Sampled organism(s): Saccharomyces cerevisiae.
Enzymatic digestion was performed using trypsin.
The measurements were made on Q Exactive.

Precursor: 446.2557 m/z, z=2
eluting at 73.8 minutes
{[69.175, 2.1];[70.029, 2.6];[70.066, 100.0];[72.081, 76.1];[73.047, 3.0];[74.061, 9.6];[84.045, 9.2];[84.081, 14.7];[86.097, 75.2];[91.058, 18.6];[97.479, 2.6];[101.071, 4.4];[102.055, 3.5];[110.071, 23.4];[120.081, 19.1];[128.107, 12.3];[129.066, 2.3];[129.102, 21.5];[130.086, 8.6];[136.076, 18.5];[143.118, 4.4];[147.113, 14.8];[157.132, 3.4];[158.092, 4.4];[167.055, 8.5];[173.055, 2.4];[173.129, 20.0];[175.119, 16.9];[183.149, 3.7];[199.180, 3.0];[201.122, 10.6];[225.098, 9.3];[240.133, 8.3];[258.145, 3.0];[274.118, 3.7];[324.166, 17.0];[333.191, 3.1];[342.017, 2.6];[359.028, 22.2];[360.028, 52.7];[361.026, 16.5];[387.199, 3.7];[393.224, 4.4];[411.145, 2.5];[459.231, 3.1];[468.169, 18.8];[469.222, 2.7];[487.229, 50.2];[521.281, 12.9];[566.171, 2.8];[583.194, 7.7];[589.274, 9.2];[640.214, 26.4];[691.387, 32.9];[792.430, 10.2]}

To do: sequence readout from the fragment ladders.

The neutral mass calculated from the precursor m/z 446.2557 and charge 2+ is 890.497 Da.

From the C-terminus, the y series, with water plus one proton (19.018) as its origin:
y1 175.119: +156.101 = R
y3 393.224: +218.105 = maybe A + F; order not shown
y4 521.281: +128.057 = Q
y6 691.387: +170.106 = maybe A + V, or G + L/I; order not shown
y7 792.430: +101.043 = T
Last y ion to MH+: 99.07 = V

Starting from a proton (1.007), the b series reads from the N-terminus:
b2 201.122: +200.115 = maybe L/I + S, or T + V; order not shown
b3 258.145: +57.023 = G

Joining the ladders at b 258.145 and y 521.281: 113.09 = L/I

Putting the steps together: VTGLQ{218.105}R. This is not a full sequence. L stands for leucine or isoleucine, which have the same mass.

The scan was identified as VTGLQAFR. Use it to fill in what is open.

AF weighs 218.106, for the gap of 218.105.
The whole peptide comes to 890.497 Da, against 890.497 measured.

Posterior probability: 99%
Peak labels: immonium V at 72.08, immonium T at 74.06, immonium Q-NH3 at 84.05, immonium L/I at 86.10, immonium Q at 101.07, immonium F at 120.08, y1-NH3 at 158.09, a2 at 173.13, y1 at 175.12, b2 at 201.12, b3-H2O at 240.13, b3 at 258.15, y3 at 393.22, y4 at 521.28, y6 at 691.39, y7 at 792.43